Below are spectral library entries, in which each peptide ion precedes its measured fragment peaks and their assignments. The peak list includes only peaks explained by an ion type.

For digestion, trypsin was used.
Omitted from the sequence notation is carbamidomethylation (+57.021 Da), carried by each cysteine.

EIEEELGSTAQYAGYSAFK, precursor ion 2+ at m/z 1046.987
(259.089, 62) <internal EE>
(294.176, 305) <y2>
(354.158, 54) <b3-H2O>
(365.212, 75) <y3>
(372.173, 184) <b3>
(388.132, 316) <internal EEE>
(452.245, 388) <y4>
(483.200, 133) <b4-H2O>
(501.214, 327) <b4>
(612.248, 194) <b5-H2O>
(630.255, 999) <b5>
(672.329, 587) <y6>
(715.348, 220) <a6>
(725.332, 138) <b6-H2O>
(743.338, 500) <b6>
(743.367, 461) <y7>
(782.346, 55) <b7-H2O>
(800.363, 233) <b7>
(869.387, 51) <b8-H2O>
(887.401, 104) <b8>
(889.411, 35) <y8-NH3>
(906.429, 272) <y8>
(916.917, 50) <y17-H2O++>
(970.433, 187) <b9-H2O>
(988.438, 102) <b9>
(1034.487, 163) <y9>
(1041.484, 62) <b10-H2O>
(1105.529, 163) <y10>
(1206.589, 71) <y11>
(1350.618, 93) <b12>
(1850.843, 215) <y17>
Posterior probability: 99%

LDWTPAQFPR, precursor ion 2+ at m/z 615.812
(229.115, 125) <b2>
(260.135, 72) <internal WT-CO>
(288.130, 73) <internal WT>
(358.195, 80) <y6++>
(403.155, 63) <internal DWT>
(415.194, 54) <b3>
(419.233, 63) <y3>
(498.234, 51) <b4-H2O>
(516.232, 138) <b4>
(530.264, 33) <y4-NH3>
(547.289, 47) <y4>
(618.334, 39) <y5>
(698.358, 41) <y6-NH3>
(715.383, 999) <y6>
(799.398, 27) <y7-NH3>
(816.434, 316) <y7>
Posterior probability: 99%